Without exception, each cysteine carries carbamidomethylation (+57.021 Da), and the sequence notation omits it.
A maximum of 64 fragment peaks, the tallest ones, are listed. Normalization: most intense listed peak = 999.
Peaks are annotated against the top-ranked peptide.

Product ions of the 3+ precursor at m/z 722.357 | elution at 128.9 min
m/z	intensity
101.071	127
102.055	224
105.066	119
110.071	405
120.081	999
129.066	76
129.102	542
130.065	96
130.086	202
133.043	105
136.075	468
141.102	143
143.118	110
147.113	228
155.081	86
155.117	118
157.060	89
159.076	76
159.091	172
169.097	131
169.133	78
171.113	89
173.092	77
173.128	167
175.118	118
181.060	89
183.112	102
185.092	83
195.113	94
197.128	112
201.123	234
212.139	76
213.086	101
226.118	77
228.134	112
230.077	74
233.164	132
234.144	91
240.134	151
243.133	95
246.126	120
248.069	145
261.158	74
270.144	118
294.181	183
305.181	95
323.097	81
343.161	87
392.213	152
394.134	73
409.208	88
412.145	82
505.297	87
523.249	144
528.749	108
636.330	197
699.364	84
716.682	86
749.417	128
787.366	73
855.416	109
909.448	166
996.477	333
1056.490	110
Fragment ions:
147.11 y1+ +K
294.18 y2+ +F
409.21 y3+ +D
523.25 y4+ +N
636.33 y5+ +I
749.42 y6+ +L
909.45 y7+ +C
996.48 y8+ +S
699.36 b6+
1056.49 b9+ +ENN
528.75 b9++
129.10 y1-H2O+
130.09 y1-NH3+
240.13 b2-NH3+
120.08 b2-H2O++
185.09 b3-NH3++
716.68 parent-NH3+++
343.16 int(IND)
101.07 imm. Q
102.06 imm. E
133.04 imm. C(cam)
Putative peptide: KQELEAENNLSCLINDFK (0.99)
Molecular formula: C92H149N25O33S
Monoisotopic mass: 2164.0470 Da
Share of listed intensity explained: 46%
Cleavages seen: 10 of 17
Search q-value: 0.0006
Neutral mass: 2164.049 Da
Order not fixed by the main ion series: K1-A6, E7-N9

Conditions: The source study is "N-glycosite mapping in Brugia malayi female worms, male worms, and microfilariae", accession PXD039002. The analysed material came from Brugia malayi. Recorded for this sample: material: microfilariae; time: microfilariae; treatment: PNGase F deglycosylation in 18O water; extract: total tryptic peptides (no enrichment). The sample was digested using trypsin. MS2 spectra: HCD, acquired on Q Exactive.